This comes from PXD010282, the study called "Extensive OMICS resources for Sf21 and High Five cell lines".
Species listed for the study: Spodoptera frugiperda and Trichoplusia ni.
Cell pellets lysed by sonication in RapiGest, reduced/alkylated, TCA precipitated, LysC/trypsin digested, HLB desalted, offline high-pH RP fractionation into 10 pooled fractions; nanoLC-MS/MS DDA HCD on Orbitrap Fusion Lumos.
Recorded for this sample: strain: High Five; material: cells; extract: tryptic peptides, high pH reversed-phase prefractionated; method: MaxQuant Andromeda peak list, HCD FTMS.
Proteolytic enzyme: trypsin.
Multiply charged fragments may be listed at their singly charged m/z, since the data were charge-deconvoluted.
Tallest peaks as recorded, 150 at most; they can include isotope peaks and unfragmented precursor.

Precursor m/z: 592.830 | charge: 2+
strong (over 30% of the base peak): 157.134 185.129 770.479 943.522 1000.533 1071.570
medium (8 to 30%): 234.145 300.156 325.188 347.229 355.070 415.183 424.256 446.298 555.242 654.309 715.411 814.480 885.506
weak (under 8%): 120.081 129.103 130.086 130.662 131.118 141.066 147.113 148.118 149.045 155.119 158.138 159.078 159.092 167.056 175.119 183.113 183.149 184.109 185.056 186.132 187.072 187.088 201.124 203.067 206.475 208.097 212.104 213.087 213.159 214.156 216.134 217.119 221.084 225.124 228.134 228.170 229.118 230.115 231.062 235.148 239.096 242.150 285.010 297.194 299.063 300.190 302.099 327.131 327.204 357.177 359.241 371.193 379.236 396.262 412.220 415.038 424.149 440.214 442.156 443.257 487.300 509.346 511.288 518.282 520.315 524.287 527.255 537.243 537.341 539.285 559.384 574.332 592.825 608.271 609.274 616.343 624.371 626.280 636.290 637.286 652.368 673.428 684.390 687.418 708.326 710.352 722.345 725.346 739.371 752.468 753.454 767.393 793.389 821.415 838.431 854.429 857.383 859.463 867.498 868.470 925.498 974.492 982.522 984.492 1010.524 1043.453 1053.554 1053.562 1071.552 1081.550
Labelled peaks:
ion	m/z
y1	147.113
y2	234.145
y3	347.229
y4	446.298
y5	559.384
y6	673.428
y7	770.479
y8	885.506
y8^2+	443.257
y9	1000.533
y10	1071.570
b2	185.129
b3	300.156
b4	415.183
b6	626.280
b8	838.431
y1-H2O	129.103
y1-NH3	130.086
y2-H2O	216.134
y2-NH3	217.119
y7-H2O	752.468
y7-NH3	753.454
y8-H2O	867.498
y9-H2O	982.522
y10-H2O	1053.554
b6-H2O	608.271
a2	157.134
int AD-CO	159.078
int LS-H2O	183.113
int PN-CO	184.109
int AD	187.072
int LS	201.124
int DD-CO	203.067
int PN	212.104
int DP	213.087
int LV	213.159
int NL	228.134
int DD	231.062
int VLS	300.190
int ADD	302.099
int PNL	325.188
int DPN	327.131
int NLV	327.204
int PNLV	424.256
int DPNL	440.214
int DDPN	442.156
int PNLVL	537.341
int PNLVLS	624.371
y1 isotope	148.118
a2 isotope	158.138
b2 isotope	186.132
y2 isotope	235.148
Suggested sequence: LADDPNLVLSK
Probability correct: 99%
PTMs: none
Monoisotopic mass: 1183.6449 Da
Share of listed intensity explained: 69%
Bond coverage: 10 of 10